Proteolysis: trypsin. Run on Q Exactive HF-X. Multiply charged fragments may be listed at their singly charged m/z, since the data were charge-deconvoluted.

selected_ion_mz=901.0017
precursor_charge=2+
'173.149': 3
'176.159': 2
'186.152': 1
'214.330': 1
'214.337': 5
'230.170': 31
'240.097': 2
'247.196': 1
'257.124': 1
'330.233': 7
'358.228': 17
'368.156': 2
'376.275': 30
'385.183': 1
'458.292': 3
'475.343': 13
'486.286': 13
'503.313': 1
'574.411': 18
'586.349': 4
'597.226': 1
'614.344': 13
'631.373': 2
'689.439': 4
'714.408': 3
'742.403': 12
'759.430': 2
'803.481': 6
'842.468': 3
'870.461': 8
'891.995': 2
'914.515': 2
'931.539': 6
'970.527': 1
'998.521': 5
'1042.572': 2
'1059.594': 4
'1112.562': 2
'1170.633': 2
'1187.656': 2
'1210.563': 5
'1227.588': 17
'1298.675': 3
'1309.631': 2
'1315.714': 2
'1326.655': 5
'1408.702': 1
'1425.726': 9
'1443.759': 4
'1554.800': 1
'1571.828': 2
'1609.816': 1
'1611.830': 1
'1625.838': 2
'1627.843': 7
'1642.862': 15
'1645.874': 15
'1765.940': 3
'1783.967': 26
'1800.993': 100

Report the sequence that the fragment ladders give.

Charge 2+ and m/z 901.0017 put the neutral mass of the precursor at 1799.989 Da.

The y series goes from the C-terminus, and its starting value is water plus a proton (19.018):
y1 376.275: +357.257 = K(+229.16)
y2 475.343: +99.068 = V
y3 574.411: +99.068 = V
y4 689.439: +115.028 = D
y5 803.481: +114.042 = N
y6 931.539: +128.058 = Q
y7 1059.594: +128.055 = Q
y8 1187.656: +128.062 = Q
y9 1315.714: +128.058 = Q
Final y -> MH+: 485.28 = maybe Q + Q, after taking off the terminal +229.16

The b ladder begins at 1.007 (a proton) and is read from the N-terminus:
b1 358.228: +357.221 = Q with the terminal +229.16
b2 486.286: +128.058 = Q
b3 614.344: +128.058 = Q
b4 742.403: +128.059 = Q
b5 870.461: +128.058 = Q
b6 998.521: +128.060 = Q
b7 1112.562: +114.041 = N
b8 1227.588: +115.026 = D
b9 1326.655: +99.067 = V
b10 1425.726: +99.071 = V
MH+ less water exceeds the last b ion by 357.26, corresponding to K(+229.16)

With a calculated mass of 1799.990 Da, [TMT6plex]-QQQQQQNDVVK[TMT6plex] is the matched peptide.

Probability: 99%
Peak identities: y1 = 376.275; y2 = 475.343; y3 = 574.411; y4 = 689.439; y5 = 803.481; y6 = 931.539; y7 = 1059.594; y8 = 1187.656; y9 = 1315.714; b1 = 358.228; b2 = 486.286; b3 = 614.344; b4 = 742.403; b5 = 870.461; b6 = 998.521; b7 = 1112.562; b8 = 1227.588; b9 = 1326.655; b10 = 1425.726; y6-NH3 = 914.515; y7-NH3 = 1042.572; y8-NH3 = 1170.633; b8-NH3 = 1210.563; b9-NH3 = 1309.631; b10-NH3 = 1408.702; a1 = 330.233; a2 = 458.292; a3 = 586.349; a4 = 714.408; a5 = 842.468; a6 = 970.527; prec-H2O++ = 891.995; prec = 1800.993; internal QQ = 257.124; internal QQQ = 385.183; whole tag = 230.170